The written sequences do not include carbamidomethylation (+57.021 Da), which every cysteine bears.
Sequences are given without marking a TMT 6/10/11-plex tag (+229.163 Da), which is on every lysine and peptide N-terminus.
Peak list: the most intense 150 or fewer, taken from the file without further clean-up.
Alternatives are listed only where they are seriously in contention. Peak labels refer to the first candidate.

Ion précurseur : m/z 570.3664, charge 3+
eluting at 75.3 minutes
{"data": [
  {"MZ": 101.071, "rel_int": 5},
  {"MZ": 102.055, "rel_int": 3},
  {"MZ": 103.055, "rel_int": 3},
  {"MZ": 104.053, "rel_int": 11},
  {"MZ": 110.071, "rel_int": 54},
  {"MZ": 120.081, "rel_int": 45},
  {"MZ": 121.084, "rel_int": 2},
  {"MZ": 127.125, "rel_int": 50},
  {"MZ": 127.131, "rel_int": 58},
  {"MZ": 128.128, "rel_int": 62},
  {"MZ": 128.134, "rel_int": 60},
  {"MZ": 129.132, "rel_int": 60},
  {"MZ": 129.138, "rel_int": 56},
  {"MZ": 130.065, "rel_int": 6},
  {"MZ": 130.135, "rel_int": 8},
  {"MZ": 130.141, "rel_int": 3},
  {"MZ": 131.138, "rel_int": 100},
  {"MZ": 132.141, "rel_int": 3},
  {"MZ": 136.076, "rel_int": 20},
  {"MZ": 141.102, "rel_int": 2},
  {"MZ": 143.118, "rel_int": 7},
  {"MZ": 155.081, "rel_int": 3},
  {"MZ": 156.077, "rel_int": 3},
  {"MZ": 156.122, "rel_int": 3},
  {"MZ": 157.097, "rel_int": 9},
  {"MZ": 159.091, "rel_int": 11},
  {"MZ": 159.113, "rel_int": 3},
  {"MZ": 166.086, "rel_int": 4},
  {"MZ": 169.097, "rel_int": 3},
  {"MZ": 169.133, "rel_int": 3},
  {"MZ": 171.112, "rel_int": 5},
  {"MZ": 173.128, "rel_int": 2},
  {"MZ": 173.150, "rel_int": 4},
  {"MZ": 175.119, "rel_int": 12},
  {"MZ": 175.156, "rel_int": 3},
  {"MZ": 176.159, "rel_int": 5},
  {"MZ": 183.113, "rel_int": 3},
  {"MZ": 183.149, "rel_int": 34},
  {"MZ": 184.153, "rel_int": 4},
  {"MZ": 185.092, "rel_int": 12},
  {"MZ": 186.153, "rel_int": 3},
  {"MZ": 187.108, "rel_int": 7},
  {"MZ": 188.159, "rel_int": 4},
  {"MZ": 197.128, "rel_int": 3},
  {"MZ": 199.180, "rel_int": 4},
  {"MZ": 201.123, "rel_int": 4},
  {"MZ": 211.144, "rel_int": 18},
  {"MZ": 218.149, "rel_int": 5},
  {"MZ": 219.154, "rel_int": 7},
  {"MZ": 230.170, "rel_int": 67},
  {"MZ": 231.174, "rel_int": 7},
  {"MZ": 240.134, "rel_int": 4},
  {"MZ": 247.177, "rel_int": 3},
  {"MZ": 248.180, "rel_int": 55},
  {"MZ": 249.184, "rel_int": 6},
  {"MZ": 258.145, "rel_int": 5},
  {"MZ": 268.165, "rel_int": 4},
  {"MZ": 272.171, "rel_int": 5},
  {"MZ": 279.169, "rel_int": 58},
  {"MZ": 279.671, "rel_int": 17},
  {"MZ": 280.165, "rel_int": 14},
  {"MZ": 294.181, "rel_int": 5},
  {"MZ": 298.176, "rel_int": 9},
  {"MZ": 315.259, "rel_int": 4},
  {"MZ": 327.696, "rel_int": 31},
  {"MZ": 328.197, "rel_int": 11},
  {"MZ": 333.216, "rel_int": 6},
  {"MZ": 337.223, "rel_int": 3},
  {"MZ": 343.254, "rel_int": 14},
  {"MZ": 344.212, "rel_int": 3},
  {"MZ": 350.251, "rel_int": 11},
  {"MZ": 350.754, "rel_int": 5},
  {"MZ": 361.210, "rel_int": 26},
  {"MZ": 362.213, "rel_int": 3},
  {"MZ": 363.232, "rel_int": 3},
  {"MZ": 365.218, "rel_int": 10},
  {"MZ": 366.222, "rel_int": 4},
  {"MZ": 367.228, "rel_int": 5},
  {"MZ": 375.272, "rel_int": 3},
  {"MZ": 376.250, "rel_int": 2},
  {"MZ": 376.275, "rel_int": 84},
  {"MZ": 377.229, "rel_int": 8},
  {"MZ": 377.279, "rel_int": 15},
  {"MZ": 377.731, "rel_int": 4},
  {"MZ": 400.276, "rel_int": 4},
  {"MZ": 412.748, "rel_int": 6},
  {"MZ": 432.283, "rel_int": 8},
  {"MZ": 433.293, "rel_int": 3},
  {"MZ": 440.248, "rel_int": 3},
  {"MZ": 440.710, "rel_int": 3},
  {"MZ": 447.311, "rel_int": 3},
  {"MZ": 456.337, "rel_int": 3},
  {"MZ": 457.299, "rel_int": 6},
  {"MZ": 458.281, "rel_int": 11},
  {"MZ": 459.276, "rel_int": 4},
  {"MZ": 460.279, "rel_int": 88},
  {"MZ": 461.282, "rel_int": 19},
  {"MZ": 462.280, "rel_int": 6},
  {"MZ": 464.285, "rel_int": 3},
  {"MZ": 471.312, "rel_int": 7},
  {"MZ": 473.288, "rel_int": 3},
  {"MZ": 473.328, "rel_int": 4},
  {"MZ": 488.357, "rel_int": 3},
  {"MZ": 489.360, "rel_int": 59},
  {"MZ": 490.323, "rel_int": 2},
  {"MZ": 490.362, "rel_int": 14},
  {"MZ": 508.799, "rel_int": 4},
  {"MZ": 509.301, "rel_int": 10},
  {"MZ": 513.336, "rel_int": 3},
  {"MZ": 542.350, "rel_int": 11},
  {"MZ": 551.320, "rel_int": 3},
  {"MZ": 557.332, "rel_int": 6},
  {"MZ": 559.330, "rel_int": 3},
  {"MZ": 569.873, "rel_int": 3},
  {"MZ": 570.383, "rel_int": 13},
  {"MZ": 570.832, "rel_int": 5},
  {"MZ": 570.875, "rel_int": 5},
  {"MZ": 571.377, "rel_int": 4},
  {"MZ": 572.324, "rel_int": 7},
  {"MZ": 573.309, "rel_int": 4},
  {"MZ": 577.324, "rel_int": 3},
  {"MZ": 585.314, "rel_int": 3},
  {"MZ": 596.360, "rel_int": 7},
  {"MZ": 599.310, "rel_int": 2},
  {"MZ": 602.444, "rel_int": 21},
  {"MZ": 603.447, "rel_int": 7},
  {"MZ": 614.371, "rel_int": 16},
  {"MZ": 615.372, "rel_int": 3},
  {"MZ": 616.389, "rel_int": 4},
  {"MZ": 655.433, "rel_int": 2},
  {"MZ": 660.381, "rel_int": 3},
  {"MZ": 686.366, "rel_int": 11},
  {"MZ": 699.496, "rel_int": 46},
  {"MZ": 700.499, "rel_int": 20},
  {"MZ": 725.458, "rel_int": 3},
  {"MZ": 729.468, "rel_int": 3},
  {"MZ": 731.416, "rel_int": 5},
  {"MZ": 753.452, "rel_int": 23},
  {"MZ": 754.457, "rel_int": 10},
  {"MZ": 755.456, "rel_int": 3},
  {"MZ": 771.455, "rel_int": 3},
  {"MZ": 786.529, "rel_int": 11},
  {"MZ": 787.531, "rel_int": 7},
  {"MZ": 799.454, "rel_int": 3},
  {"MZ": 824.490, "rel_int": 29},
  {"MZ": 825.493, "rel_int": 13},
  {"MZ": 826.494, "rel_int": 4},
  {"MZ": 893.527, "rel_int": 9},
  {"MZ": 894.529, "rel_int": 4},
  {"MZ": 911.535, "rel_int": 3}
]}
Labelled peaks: y1 376.28, y2 489.36, y3 602.44, y4 699.50, y4++ 350.25, y5 786.53, b1 361.21, b2 460.28, b3 557.33, b5 753.45, b6 824.49, a1 333.22, a2 432.28, a5 725.46, internal AVS-H2O 240.13, internal AVS 258.15, internal PVA 268.17, internal SPL-H2O 280.17, internal VPP 294.18, internal SPL 298.18, internal PPVA 365.22, internal PPVAV 464.29, internal PPVAVS 551.32, imm(M) 104.05, tag ion 230.17, tag reporter 127.13, tag reporter 127.13, tag reporter 128.13, tag reporter 128.13, tag reporter 129.13, tag reporter 129.14, tag reporter 130.14, tag reporter 130.14, tag reporter 131.14, tag reporter 13C 132.14, tag ion 13C 231.17, y4++ 13C 350.75, b1 13C 362.21, internal PPVA 13C 366.22, y1 13C 377.28, b2 13C 461.28, y2 13C 490.36, y3 13C 603.45, y4 13C 700.50, b5 13C 754.46, b5 13C2 755.46, y5 13C 787.53, b6 13C 825.49, b6 13C2 826.49
First choice: MVPPVAVSPLIK
Confidence: confident
PTMs: only the fixed ones
Formula: C75[13C]8H143N15[15N]2O18S
Precursor mass error: +2.7 ppm
Intensity explained: 59%
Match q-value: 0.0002
Observed mass: 1708.077 Da
Residues the ladder does not order: P4-V5

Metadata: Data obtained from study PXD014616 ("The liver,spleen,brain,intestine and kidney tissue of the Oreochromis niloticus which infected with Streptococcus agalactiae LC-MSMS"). organism=Oreochromis niloticus niloticus. The proteins were cleaved with trypsin. Acquisition details: instrument Q Exactive, fragmentation HCD.